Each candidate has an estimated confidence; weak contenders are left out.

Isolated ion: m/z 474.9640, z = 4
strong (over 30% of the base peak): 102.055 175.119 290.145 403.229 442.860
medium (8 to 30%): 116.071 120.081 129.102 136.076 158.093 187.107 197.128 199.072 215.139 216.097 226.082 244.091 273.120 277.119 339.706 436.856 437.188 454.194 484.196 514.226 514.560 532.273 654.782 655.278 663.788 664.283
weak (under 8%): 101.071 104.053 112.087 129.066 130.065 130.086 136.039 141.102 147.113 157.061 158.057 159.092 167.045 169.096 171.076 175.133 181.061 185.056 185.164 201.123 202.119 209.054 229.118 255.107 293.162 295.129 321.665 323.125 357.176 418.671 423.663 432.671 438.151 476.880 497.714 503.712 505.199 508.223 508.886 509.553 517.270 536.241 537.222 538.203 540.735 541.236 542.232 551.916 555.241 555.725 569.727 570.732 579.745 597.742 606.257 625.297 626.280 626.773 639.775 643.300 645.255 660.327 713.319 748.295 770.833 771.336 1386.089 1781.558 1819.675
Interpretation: NEIDVPASMLEQEIDR and a potassium ion in place of a proton (+37.956 Da), position not fixed by the fragments (90%)
Measured neutral mass: 1895.827 Da
Peak assignments: {"101.071": "immonium Q", "102.055": "immonium E", "104.053": "immonium M", "112.087": "immonium R-NH3", "158.093": "y1-NH3", "175.119": "y1", "202.119": "y3^2+", "216.097": "a2", "226.082": "b2-H2O", "244.091": "b2", "273.120": "y2-NH3", "290.145": "y2", "321.665": "y5-H2O^2+", "357.176": "b3", "403.229": "y3", "454.194": "b4-H2O", "532.273": "y4", "570.732": "y9-H2O^2+", "579.745": "y9^2+", "606.257": "y10-H2O^2+", "643.300": "y5-NH3", "654.782": "y11-H2O^2+", "655.278": "y11-NH3^2+", "660.327": "y5", "663.788": "y11^2+", "713.319": "y12^2+", "770.833": "y13^2+", "771.336": "y13^2+ 13C"}

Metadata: Peptides were produced with trypsin as the protease. Tandem mass spectra were obtained on Q Exactive by means of HCD fragmentation.